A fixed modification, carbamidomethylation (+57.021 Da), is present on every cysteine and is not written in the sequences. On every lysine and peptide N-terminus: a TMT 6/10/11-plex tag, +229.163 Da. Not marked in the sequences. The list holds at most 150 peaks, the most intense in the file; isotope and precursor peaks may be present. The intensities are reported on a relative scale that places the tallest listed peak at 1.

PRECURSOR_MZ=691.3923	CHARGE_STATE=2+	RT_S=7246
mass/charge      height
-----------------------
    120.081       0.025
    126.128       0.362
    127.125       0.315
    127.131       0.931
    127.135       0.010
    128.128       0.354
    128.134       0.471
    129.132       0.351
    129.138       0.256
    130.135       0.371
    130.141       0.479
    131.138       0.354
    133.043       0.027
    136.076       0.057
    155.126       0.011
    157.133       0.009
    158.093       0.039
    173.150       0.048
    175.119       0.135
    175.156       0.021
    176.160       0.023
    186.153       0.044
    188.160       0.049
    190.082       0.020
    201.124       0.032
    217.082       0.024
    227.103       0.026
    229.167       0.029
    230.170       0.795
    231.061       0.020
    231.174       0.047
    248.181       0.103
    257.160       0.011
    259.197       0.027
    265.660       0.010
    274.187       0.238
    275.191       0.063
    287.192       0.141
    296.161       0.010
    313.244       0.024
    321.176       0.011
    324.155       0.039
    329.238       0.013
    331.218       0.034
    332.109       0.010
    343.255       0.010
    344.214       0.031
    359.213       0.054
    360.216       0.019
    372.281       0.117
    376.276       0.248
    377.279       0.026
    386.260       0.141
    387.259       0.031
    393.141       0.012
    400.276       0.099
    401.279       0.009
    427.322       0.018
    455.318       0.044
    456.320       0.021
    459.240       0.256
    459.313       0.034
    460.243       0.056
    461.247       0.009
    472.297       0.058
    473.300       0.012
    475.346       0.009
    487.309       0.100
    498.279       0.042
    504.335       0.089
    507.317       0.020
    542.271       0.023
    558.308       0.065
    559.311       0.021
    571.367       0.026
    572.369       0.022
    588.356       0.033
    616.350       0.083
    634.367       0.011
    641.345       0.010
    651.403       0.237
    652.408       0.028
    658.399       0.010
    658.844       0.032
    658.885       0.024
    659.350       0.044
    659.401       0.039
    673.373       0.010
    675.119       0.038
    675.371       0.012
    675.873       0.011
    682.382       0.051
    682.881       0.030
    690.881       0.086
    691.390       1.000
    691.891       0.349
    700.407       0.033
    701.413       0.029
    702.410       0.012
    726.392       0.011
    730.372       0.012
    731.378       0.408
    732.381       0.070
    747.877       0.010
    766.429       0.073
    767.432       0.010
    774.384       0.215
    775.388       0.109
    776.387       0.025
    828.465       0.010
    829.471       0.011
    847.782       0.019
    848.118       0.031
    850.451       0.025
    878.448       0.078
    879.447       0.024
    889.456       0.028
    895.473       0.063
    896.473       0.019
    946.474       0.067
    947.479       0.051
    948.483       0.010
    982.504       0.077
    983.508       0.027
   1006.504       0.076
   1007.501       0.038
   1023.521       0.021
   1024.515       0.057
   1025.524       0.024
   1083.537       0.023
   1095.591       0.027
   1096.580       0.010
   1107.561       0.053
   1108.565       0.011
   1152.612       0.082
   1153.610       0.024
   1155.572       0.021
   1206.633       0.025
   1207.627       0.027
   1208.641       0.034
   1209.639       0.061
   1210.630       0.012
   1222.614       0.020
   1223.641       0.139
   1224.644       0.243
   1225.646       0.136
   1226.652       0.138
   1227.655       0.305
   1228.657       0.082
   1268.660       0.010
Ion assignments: 376.276: y1, 504.335: y2, 651.403: y3, 766.429: y4, 895.473: y5, 982.504: y6, 1095.591: y7, 287.192: b1, 400.276: b2, 487.309: b3, 616.350: b4, 731.378: b5, 878.448: b6, 1006.504: b7, 259.197: a1, 372.281: a2, 459.313: a3, 588.356: a4, 850.451: a6, 682.382: p-H2O++, 691.390: p++, 332.109: int. SED, 120.081: imm(F), 230.170: cleaved tag, 126.128: tag reporter, 127.125: tag reporter, 127.131: tag reporter, 127.135: tag reporter, 128.128: tag reporter, 128.134: tag reporter, 129.132: tag reporter, 129.138: tag reporter, 130.135: tag reporter, 130.141: tag reporter, 131.138: tag reporter, 231.174: cleaved tag isotope, 377.279: y1 isotope, 401.279: b2 isotope, 652.408: y3 isotope, 682.881: p-H2O++ isotope, 691.891: p++ isotope, 732.381: b5 isotope, 767.432: y4 isotope, 879.447: b6 isotope, 896.473: y5 isotope, 983.508: y6 isotope, 1007.501: b7 isotope
Plausible peptides:
#1 GLSEDFQK, very strong
Modified residues: only the fixed ones | Chemical formula: C56[13C]8H102N12[15N]2O19 | Calculated mass: 1380.7655 Da | Precursor error: +3.3 ppm | Intensity explained: 65% | Backbone bonds with an ion: 7 of 7 | Precursor neutral mass: 1380.770 Da | Order taken from the database: none

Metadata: Taxon: Homo sapiens. Conditions of this sample: material: lung tissue; clinical group: never-smoker lung adenocarcinoma without EGFR or ALK alteration; extract: tryptic peptides, high-pH reversed-phase fraction, global proteome; fraction: 10. Proteins were proteolysed with trypsin. Mass spectrometer: Q Exactive. Fragmentation method: HCD.